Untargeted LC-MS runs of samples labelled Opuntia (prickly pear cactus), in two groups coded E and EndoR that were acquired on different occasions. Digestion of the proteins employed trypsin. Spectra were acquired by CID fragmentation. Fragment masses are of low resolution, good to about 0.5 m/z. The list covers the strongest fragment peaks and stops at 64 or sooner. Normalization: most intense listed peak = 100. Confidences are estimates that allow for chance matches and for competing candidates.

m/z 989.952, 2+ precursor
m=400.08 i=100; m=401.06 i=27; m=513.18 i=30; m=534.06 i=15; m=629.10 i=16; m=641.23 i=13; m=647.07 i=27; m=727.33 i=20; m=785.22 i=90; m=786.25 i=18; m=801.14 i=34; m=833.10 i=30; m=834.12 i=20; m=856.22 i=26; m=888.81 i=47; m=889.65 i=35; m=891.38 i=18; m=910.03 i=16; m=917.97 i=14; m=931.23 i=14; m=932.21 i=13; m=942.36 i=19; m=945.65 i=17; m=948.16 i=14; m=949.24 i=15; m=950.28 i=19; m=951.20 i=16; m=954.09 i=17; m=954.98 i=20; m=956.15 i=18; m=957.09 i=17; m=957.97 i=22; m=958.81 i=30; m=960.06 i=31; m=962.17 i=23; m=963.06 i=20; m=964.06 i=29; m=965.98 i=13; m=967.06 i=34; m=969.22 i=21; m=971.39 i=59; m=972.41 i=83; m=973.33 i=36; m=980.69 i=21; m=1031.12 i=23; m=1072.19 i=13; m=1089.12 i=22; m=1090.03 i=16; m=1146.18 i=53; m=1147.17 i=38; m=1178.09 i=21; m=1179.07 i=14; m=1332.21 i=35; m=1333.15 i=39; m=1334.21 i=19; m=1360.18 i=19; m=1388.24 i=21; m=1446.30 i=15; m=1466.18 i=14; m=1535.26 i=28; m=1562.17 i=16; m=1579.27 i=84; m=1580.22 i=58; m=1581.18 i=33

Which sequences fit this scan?
  DSPYALWDTEC[Carbamidomethyl]QLPQR - 99%

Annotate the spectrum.
ion	m/z
y3	400.08
y3 iso1	401.06
y4	513.18
b5	534.06
b6-H2O	629.10
y5	641.23
b6	647.07
y6	801.14
b7	833.10
b7 iso1	834.12
y14 2+	888.81
b8	948.16
parent-H2O 2+	980.69
y8 or b9-H2O	1031.12
y9	1146.18
y9 iso1	1147.17
b10	1178.09
b10 iso1	1179.07
y10	1332.21
b12	1466.18
b13	1579.27
b13 iso1	1580.22

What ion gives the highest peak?
The peak at m/z 400.08 belongs to y3, i.e. the last 3 residues (PQR), charge 1+.

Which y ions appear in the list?
y3, y4, y5, y6, y9, y10 and y14.

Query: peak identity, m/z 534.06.
mz=534.06; ion=b5; description=the first 5 residues (DSPYA), charge 1+

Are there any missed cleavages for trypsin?
Missed cleavages: none.